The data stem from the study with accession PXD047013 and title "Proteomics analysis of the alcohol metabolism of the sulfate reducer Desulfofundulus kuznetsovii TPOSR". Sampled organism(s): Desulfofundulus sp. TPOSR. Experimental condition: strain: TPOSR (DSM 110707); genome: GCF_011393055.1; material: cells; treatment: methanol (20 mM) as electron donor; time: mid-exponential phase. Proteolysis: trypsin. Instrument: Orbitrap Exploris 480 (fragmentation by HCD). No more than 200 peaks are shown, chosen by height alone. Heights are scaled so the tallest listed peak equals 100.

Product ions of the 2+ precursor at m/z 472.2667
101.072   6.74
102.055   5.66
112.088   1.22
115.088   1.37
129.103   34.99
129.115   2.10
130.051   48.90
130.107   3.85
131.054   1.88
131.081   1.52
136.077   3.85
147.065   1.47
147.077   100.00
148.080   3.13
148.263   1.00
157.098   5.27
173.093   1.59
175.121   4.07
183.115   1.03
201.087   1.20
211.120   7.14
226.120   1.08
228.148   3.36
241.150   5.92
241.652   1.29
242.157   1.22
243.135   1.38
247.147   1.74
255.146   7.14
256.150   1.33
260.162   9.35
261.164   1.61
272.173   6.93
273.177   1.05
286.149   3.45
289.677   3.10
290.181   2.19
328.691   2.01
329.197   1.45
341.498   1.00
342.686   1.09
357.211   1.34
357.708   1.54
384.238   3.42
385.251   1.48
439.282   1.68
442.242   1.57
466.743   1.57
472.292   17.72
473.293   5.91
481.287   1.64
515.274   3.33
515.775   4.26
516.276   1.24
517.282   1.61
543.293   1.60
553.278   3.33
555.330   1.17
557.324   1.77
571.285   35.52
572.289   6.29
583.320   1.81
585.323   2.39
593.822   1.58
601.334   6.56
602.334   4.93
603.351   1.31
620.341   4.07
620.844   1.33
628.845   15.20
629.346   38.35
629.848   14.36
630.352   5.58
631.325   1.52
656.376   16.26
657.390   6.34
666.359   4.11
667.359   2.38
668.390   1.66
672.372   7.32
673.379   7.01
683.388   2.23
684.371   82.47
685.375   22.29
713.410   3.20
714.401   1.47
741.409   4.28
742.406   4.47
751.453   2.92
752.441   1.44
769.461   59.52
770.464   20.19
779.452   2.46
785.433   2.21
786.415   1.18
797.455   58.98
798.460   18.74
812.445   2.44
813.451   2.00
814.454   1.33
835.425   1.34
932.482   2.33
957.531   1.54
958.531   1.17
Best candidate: ERVGELIQ [probable, 90%]
Mods: none | Calculated monoisotopic mass: 942.5134 Da | Precursor error: +5.7 ppm | Share of listed intensity explained: 68% | Neutral mass: 942.519 Da | Cleavage: one end was not made by the enzyme | Stretches of unproven order: E1-R2, V3-G4
Peak labels: 101.072 = imm. Q, 102.055 = a1, 112.088 = imm. R-17, 129.103 = internal-VG-28, 129.115 = imm. R, 130.051 = y1-17, 130.107 = internal-VG-28 isotope, 131.054 = y1-17 isotope, 147.077 = y1, 148.080 = y1 isotope, 157.098 = internal-VG, 243.135 = y2-17, 260.162 = y2, 261.164 = y2 isotope, 286.149 = b2, 342.686 = b6^2+, 442.242 = b4, 543.293 = a5, 553.278 = b5-18, 571.285 = b5, 572.289 = b5 isotope, 656.376 = a6, 666.359 = b6-18, 667.359 = b6-18 isotope, 684.371 = b6, 685.375 = b6 isotope, 769.461 = a7, 770.464 = a7 isotope, 779.452 = b7-18, 797.455 = b7, 798.460 = b7 isotope